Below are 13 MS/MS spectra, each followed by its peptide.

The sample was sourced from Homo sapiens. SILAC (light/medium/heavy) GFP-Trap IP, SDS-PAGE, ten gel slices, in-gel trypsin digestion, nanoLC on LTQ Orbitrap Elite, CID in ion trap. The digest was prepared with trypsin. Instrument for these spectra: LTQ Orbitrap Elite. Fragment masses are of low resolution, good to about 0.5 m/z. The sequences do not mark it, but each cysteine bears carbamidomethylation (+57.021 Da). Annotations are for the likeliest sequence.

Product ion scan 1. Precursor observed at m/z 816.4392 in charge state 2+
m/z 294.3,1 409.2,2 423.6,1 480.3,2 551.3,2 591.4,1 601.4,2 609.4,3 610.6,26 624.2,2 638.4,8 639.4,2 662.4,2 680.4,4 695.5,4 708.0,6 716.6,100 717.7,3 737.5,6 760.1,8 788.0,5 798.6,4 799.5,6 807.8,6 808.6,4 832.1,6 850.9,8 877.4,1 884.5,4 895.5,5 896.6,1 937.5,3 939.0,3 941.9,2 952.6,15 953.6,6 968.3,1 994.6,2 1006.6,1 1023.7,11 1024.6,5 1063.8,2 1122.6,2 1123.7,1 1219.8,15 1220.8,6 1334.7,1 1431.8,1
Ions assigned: {"294.3": "y2", "551.3": "y4", "638.4": "y5", "808.6": "y7", "952.6": "y9", "1023.7": "y10", "1219.8": "y12", "610.6": "y12²⁺", "716.6": "y14²⁺", "760.1": "y15²⁺", "609.4": "b6", "680.4": "b7", "994.6": "b11", "591.4": "b6-H2O", "662.4": "b7-H2O", "639.4": "y5+i", "953.6": "y9+i", "1024.6": "y10+i", "1220.8": "y12+i"}
Best candidate: LSPDPVAGSAVSQELR[+6.0201] (very strong)

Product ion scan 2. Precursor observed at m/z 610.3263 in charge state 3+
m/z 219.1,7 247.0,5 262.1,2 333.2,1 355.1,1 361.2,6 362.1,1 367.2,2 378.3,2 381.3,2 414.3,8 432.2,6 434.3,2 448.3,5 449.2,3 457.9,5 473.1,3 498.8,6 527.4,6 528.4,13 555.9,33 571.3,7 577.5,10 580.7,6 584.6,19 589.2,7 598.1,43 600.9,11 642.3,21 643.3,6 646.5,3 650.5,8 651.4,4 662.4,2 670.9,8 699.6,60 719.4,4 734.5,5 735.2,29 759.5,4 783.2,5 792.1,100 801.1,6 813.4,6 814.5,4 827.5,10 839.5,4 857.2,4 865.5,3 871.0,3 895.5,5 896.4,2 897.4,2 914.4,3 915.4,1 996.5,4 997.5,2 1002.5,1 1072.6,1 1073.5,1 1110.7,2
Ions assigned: {"381.3": "y3", "827.5": "y7", "1110.7": "y10", "555.9": "y10²⁺", "670.9": "y12²⁺", "699.6": "y13²⁺", "735.2": "y14²⁺", "792.1": "y15²⁺", "528.4": "y15³⁺", "865.5": "y16²⁺", "577.5": "y16³⁺", "247.0": "b2", "361.2": "b3", "432.2": "b4", "719.4": "b7", "1002.5": "b10", "598.1": "b12-H2O²⁺", "219.1": "a2", "414.3": "b4-H2O or y7²⁺", "362.1": "b3+i"}
Best candidate: VFNAGDDPSVPLHVLSR[+6.0201] (strong); or VFNAGDDPVSPLHVLSR[+6.0201] (very weak)
The peaks leave doubt about the order of one residue pair.

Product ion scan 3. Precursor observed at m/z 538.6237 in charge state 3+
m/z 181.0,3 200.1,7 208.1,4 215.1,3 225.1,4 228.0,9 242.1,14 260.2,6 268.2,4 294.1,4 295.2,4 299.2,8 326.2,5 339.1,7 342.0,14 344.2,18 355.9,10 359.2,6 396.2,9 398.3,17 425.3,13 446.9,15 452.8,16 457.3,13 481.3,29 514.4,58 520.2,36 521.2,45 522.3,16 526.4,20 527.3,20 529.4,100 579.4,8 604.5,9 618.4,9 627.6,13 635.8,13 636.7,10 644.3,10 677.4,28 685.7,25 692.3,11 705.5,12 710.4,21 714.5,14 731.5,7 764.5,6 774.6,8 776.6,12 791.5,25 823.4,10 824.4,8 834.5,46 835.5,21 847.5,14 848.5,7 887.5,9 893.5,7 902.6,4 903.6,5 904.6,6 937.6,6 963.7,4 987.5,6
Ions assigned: {"344.2": "y2", "457.3": "y3", "514.4": "y4", "677.4": "y5", "791.5": "y6", "396.2": "y6²⁺", "904.6": "y7", "452.8": "y7²⁺", "299.2": "b5²⁺", "710.4": "b6", "355.9": "b6²⁺", "823.4": "b7", "937.6": "b8", "635.8": "b11²⁺", "326.2": "y2-H2O", "887.5": "y7-NH3", "215.1": "b2-H2O"}
Best candidate: MTHNLLLNYGLYR[+6.0201] (very strong)

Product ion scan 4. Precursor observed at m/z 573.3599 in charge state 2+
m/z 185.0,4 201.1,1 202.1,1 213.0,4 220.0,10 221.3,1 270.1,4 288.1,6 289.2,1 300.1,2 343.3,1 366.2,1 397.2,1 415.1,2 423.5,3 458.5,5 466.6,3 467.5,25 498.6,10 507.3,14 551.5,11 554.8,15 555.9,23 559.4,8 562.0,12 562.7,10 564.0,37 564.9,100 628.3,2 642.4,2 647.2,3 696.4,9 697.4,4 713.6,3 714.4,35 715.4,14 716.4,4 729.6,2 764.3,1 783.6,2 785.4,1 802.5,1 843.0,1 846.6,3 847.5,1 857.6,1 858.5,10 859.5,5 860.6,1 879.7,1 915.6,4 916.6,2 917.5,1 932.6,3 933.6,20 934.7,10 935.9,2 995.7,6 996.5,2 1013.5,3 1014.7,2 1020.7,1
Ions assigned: {"288.1": "y2", "714.4": "y6", "846.6": "y7", "933.6": "y8", "467.5": "y8²⁺", "858.5": "b8", "995.7": "b9", "498.6": "b9²⁺", "696.4": "y6-H2O", "915.6": "y8-H2O", "564.9": "parent-H2O²⁺", "715.4": "y6+i", "847.5": "y7+i", "859.5": "b8+i", "934.7": "y8+i", "996.5": "b9+i"}
Best candidate: VISK[+4.0251]PISEHK[+4.0251] (very strong)

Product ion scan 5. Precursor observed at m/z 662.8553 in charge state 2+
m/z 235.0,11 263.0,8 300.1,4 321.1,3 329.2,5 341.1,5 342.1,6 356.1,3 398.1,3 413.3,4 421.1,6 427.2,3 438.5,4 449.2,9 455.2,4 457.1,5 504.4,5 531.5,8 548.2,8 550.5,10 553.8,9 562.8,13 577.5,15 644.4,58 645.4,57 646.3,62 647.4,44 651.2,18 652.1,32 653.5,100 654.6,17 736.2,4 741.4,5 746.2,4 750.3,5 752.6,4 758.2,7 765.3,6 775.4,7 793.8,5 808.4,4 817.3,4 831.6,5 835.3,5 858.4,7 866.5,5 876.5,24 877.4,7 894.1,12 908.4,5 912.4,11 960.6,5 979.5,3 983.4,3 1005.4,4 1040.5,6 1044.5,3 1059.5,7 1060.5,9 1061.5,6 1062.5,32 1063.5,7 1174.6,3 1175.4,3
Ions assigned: {"550.5": "y5", "647.4": "y6", "1005.4": "y9", "1062.5": "y10", "263.0": "b2", "1174.6": "b11", "235.0": "a2", "421.1": "a4", "449.2": "b4 or y4", "876.5": "y8 or b8", "653.5": "parent-H2O²⁺", "1063.5": "y10+i"}
Best candidate: YVGETQPTGQIK[+4.0251] (very strong)

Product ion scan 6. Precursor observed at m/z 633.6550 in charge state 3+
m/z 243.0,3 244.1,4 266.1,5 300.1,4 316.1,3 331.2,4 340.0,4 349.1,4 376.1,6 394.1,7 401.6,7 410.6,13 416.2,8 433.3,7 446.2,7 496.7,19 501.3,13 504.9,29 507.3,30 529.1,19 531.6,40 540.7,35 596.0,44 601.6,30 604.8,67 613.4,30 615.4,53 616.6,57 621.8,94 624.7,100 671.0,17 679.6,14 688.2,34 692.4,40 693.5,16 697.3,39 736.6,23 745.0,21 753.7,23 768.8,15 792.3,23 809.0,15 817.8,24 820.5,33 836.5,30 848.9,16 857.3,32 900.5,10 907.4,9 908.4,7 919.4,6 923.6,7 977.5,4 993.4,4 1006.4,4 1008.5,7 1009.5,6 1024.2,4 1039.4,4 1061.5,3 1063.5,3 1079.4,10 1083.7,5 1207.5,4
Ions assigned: {"266.1": "y2", "394.1": "y3", "507.3": "y4", "692.4": "y6", "820.5": "y7", "496.7": "y9²⁺", "679.6": "y12²⁺", "736.6": "y13²⁺", "857.3": "y15²⁺", "300.1": "b3", "792.3": "b7", "907.4": "b8", "1008.5": "b9", "504.9": "b9²⁺", "1079.4": "b10", "540.7": "b10²⁺", "1207.5": "b11", "604.8": "b11²⁺", "697.3": "b13²⁺", "753.7": "b14²⁺", "817.8": "b15²⁺", "1061.5": "b10-H2O", "693.5": "y6+i"}
Best candidate: ADLQNHLDTAQNALQDK[+4.0251] (very strong)

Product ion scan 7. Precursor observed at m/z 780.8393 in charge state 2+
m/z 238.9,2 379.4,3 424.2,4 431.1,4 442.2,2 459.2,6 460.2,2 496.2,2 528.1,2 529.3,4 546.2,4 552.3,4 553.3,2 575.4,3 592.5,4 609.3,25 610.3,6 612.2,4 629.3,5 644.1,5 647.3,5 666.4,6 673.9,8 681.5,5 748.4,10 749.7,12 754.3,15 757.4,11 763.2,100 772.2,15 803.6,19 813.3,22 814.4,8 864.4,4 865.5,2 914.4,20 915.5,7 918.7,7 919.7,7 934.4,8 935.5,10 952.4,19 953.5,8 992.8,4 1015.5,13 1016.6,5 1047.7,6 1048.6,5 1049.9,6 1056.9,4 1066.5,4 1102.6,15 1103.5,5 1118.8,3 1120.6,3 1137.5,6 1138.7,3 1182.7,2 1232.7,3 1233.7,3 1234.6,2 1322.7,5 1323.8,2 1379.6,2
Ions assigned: {"424.2": "y4", "552.3": "y5", "609.3": "y6", "813.3": "y8", "914.4": "y9", "1015.5": "y10", "1102.6": "y11", "459.2": "b4", "546.2": "b5", "647.3": "b6", "748.4": "b7", "952.4": "b9", "1137.5": "b11", "1322.7": "b13", "1379.6": "b14", "442.2": "b4-NH3", "528.1": "b5-H2O", "529.3": "b5-NH3", "629.3": "b6-H2O", "934.4": "b9-H2O", "935.5": "b9-NH3", "1120.6": "b11-NH3", "772.2": "parent-H2O²⁺", "460.2": "b4+i", "610.3": "y6+i", "814.4": "y8+i", "915.5": "y9+i", "953.5": "b9+i", "1016.6": "y10+i", "1103.5": "y11+i", "1138.7": "b11+i", "1323.8": "b13+i"}
Best candidate: ASNWSTTGFGQGQGY (very strong)

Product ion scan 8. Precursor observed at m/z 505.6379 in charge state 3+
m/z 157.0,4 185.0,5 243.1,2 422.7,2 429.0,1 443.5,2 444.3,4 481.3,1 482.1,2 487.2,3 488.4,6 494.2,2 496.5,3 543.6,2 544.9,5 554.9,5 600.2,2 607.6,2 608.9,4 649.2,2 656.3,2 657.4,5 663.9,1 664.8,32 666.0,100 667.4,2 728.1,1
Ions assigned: {"488.4": "y9²⁺", "544.9": "y10²⁺", "608.9": "y11²⁺", "666.0": "y12²⁺", "482.1": "y13³⁺", "185.0": "b2", "157.0": "a2"}
Best candidate: AINQIAAALFTIHK[+4.0251] (strong)

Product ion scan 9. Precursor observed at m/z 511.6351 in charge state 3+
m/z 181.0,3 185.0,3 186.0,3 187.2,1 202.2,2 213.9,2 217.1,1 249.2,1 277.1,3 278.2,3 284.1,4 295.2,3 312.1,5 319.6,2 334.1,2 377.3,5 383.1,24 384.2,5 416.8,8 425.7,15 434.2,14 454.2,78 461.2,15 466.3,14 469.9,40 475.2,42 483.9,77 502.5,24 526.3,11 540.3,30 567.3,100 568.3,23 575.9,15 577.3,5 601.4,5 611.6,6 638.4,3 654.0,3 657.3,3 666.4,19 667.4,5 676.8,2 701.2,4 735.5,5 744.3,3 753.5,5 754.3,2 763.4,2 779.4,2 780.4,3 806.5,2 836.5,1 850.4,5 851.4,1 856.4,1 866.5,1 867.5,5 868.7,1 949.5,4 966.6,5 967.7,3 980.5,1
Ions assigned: {"312.1": "y2", "383.1": "y3", "454.2": "y4", "567.3": "y5", "780.4": "y7", "295.2": "b2", "753.5": "b6", "377.3": "b6²⁺", "966.6": "b8", "483.9": "b8²⁺", "540.3": "b9²⁺", "575.9": "b10²⁺", "763.4": "y7-NH3", "278.2": "b2-NH3", "735.5": "b6-H2O", "949.5": "b8-NH3", "638.4": "a5", "434.2": "y8²⁺ or b7²⁺", "666.4": "y6 or b5", "384.2": "y3+i", "568.3": "y5+i", "754.3": "b6+i", "967.7": "b8+i"}
Best candidate: K[+4.0251]R[+6.0201]EELSNVLAAMR[+6.0201] (very strong)

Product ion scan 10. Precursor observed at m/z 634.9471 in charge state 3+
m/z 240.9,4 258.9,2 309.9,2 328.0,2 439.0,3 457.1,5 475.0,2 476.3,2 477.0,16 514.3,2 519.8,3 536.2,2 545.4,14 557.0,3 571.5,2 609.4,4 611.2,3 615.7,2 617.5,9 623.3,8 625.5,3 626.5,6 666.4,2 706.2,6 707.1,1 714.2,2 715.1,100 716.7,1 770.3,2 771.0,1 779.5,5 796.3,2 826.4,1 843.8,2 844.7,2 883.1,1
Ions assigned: {"545.4": "y11²⁺", "609.4": "y12²⁺", "715.1": "y14²⁺", "477.0": "y14³⁺", "779.5": "y15²⁺", "843.8": "y16²⁺", "714.2": "b14²⁺", "328.0": "b3-H2O", "457.1": "b4-H2O", "796.3": "b7-H2O"}
Best candidate: ESEEPNQGNNAAADTGHR[+6.0201] (strong)

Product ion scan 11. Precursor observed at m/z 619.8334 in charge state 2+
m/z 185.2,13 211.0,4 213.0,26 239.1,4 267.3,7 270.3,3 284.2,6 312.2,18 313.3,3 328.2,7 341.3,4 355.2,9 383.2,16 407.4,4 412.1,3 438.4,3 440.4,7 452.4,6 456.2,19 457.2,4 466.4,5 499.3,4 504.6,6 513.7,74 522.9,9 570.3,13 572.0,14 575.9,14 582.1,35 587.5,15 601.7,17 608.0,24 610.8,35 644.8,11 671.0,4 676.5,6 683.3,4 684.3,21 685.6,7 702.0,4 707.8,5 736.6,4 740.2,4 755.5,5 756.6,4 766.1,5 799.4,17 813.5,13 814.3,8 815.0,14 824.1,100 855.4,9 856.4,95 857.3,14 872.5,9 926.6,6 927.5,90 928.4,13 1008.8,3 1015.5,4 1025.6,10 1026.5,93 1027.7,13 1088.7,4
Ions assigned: {"452.4": "y4", "684.3": "y6", "799.4": "y7", "856.4": "y8", "927.5": "y9", "1026.5": "y10", "513.7": "y10²⁺", "570.3": "y11²⁺", "213.0": "b2", "312.2": "b3", "383.2": "b4", "185.2": "a2", "284.2": "a3", "355.2": "a4", "610.8": "parent-H2O²⁺", "857.3": "y8+i", "928.4": "y9+i", "1027.7": "y10+i"}
Best candidate: VLVAGDTMDSVK[+4.0251] (very strong)

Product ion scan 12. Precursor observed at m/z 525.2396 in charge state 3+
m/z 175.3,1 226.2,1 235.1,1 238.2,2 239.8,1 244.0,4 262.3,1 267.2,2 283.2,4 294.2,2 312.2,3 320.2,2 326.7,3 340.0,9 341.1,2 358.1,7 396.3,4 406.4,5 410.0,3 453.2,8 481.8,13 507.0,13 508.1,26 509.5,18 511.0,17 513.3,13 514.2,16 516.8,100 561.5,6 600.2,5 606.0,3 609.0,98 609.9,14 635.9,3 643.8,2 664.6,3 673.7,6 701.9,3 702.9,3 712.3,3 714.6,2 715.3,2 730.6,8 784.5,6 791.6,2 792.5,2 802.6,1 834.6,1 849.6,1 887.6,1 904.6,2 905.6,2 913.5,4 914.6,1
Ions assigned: {"396.3": "y4", "609.0": "y14²⁺", "701.9": "y16²⁺", "730.6": "y17²⁺", "358.1": "b5", "561.5": "b14²⁺", "340.0": "b5-H2O"}
Best candidate: GGGGEPGAHGGAESGASGR[+6.0201] (very strong)

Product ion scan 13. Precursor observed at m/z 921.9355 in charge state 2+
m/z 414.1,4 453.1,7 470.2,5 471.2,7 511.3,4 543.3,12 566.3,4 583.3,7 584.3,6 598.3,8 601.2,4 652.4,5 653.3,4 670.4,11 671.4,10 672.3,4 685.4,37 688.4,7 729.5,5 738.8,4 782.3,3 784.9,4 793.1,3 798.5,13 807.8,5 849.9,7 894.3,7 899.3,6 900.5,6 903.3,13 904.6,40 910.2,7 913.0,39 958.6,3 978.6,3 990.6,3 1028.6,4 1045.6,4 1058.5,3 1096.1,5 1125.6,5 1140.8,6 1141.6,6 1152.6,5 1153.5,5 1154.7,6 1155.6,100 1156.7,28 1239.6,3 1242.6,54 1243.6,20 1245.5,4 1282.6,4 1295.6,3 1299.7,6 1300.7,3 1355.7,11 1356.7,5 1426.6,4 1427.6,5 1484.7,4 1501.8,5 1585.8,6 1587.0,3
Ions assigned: {"511.3": "y4", "598.3": "y5", "685.4": "y6", "798.5": "y7", "1058.5": "y9", "1155.6": "y10", "1242.6": "y11", "1355.7": "y12", "1484.7": "y13", "1585.8": "y14", "601.2": "b5", "688.4": "b6", "1045.6": "b9", "1245.5": "b11", "470.2": "b4-H2O", "471.2": "b4-NH3", "583.3": "b5-H2O", "670.4": "b6-H2O", "913.0": "parent-H2O²⁺", "1156.7": "y10+i", "1243.6": "y11+i", "1356.7": "y12+i", "1587.0": "y14+i"}
Best candidate: QETELSPEMISSGSWR[+6.0201] (very strong)